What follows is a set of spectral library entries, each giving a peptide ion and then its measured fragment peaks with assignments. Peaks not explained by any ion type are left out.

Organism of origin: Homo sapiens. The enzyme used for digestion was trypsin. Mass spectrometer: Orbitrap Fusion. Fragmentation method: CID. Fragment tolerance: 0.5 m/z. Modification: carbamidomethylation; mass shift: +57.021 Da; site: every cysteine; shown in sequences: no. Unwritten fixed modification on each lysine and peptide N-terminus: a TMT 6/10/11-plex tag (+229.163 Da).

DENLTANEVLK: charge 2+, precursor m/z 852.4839
345.26 26 b1
376.33 57 y1
474.33 27 b2
489.37 36 y2
588.36 76 y3
673.28 24 a4
701.34 43 b4
717.58 26 y4
802.58 59 b5
831.58 100 y5
843.23 33 parent-H2O++
873.16 15 b6
874.06 11 b6 iso1
902.42 49 y6
987.26 26 b7
1003.35 61 y7
1116.33 57 b8 or y8
1215.33 44 b9
1216.31 12 b9 iso1
1230.46 35 y9
1231.37 14 y9 iso1
1328.56 39 b10
1359.66 30 y10
Est. probability: 99%

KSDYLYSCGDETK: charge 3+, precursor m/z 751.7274
376.18 31 y1
395.55 95 b3++
477.06 56 b4++ or y2
533.54 74 b5++
588.33 49 y3-H2O
614.99 100 b6++
721.22 37 y4
778.39 48 y5
1048.54 53 b5-NH3
1049.44 33 b5-NH3 iso1
Est. probability: 99%

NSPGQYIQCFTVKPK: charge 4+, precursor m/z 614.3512
376.39 15 y1
377.38 4 y1 iso1
416.16 23 y3++
465.67 16 y4++
473.38 59 y2
474.36 18 y2 iso1
489.66 18 y8+++
495.67 31 b7++
559.42 9 b8++
585.40 15 b4
589.75 35 y6++
639.35 17 b9++
713.18 17 b10++ or b5
733.88 100 y8++
790.00 5 y9++
Est. probability: 99%

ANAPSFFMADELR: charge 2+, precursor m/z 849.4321
288.21 28 y2
415.32 35 b2
417.32 34 y3
458.23 25 a3
486.29 42 b3
817.40 75 b6
881.18 24 y7
964.46 50 b7
1028.22 29 y8
1212.28 100 y10
1213.40 30 y10 iso1
1397.51 45 y12
1410.59 46 b11
1411.77 27 b11 iso1
Est. probability: 99%

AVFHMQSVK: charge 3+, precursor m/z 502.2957
342.84 74 b4++
376.28 42 y1
377.20 9 y1 iso1
408.22 35 b5++
411.23 9 y5++
472.40 100 b6++
475.35 26 y2
476.34 6 y2 iso1
496.35 48 parent-H2O+++
506.88 12 b7-H2O++
515.71 12 b7++
547.28 30 b3
548.37 8 b3 iso1
562.30 64 y3
563.36 13 y3 iso1
684.33 33 b4
685.50 8 b4 iso1
690.35 28 y4
815.30 8 b5
Est. probability: 99%

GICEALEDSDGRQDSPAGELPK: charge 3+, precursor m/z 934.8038
473.33 45 y2
586.13 9 y3
689.23 10 b4
742.49 64 y12++
825.30 9 y6-H2O
843.31 40 y6
873.40 11 b6
879.36 15 b14-H2O++
888.35 100 b14++
900.86 15 y15++
1022.01 57 y17++
1027.35 43 y8
1057.38 12 y18++
1108.80 21 b19++
1319.36 29 b10
1320.39 14 b10 iso1
Est. probability: 99%